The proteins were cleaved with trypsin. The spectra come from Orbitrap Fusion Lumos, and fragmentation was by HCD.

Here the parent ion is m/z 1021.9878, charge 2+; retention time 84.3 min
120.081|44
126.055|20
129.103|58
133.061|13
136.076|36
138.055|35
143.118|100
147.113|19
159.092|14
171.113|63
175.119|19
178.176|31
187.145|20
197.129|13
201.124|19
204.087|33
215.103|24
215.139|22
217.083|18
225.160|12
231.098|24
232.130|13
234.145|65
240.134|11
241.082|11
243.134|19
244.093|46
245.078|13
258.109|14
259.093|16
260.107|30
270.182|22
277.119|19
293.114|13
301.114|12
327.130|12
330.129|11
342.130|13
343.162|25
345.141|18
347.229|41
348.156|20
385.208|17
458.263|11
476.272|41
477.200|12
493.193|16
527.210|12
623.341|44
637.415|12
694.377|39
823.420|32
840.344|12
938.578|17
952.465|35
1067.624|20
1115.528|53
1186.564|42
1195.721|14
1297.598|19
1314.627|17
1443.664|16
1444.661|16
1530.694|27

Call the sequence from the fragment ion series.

Taking the precursor at m/z 1021.9878 with its charge of 2+, we get a neutral mass of 2041.961 Da.

y ladder from the C-terminus, baseline water + proton = 19.018:
y1 147.113: +128.095 = K
y2 234.145: +87.032 = S
y3 347.229: +113.084 = L/I
y4 476.272: +129.043 = E
y5 623.341: +147.069 = F
y6 694.377: +71.036 = A
y7 823.420: +129.043 = E
y8 952.465: +129.045 = perhaps E
y9 1115.528: +163.063 = Y
y10 1186.564: +71.036 = A
y11 1314.627: +128.063 = Q
y12 1443.664: +129.037 = perhaps E
y13 1530.694: +87.030 = S
Difference between MH+ and the last y ion: 512.27 = a gap, left open

In the b series, reading runs from the N-terminus and begins at a proton (1.007):
b2 171.113: +170.106 = possibly A + V, or G + L/I
b3 270.182: +99.069 = V
b4 385.208: +115.026 = D

Across the two ladders, b 385.208 to the complement of y 1530.694: 128.07 = Q

That gives [170.106]VDQS[129.037]QAY[129.045]EAFELSK; these steps do not settle the rest. Read L as L or I.

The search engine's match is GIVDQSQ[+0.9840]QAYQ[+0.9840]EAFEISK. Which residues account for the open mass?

The gap of 170.106 is GI, calculated 170.106.
The gap of 129.037 is Q[+0.9840], calculated 129.043.
The gap of 129.045 is Q[+0.9840], calculated 129.043.
Peptide mass: 2041.948 Da (calculated).

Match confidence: very high, 98%
Peak annotations:
147.113,y1+
234.145,y2+
347.229,y3+
476.272,y4+
623.341,y5+
694.377,y6+
823.420,y7+
952.465,y8+
1115.528,y9+
1186.564,y10+
1314.627,y11+
1443.664,y12+
1530.694,y13+
171.113,b2+
270.182,b3+
385.208,b4+
129.103,y1-H2O+
458.263,y4-H2O+
1297.598,y11-NH3+
143.118,a2+
201.124,IS internal
215.103,VD internal
215.139,EI-CO internal
217.083,SQ[+0.9840] internal
231.098,Q[+0.9840]E-CO internal
241.082,Q[+0.9840]E-H2O internal
243.134,EI internal
244.093,DQ internal
258.109,Q[+0.9840]Q internal
259.093,Q[+0.9840]E internal
277.119,FE internal
293.114,YQ[+0.9840] internal
327.130,QSQ[+0.9840]-H2O internal
330.129,Q[+0.9840]EA internal
343.162,VDQ internal
345.141,QSQ[+0.9840] internal
348.156,EAF internal
477.200,Q[+0.9840]EAF internal
493.193,AYQ[+0.9840]E internal
120.081,Imm-F
136.076,Imm-Y
1444.661,y12+ isotope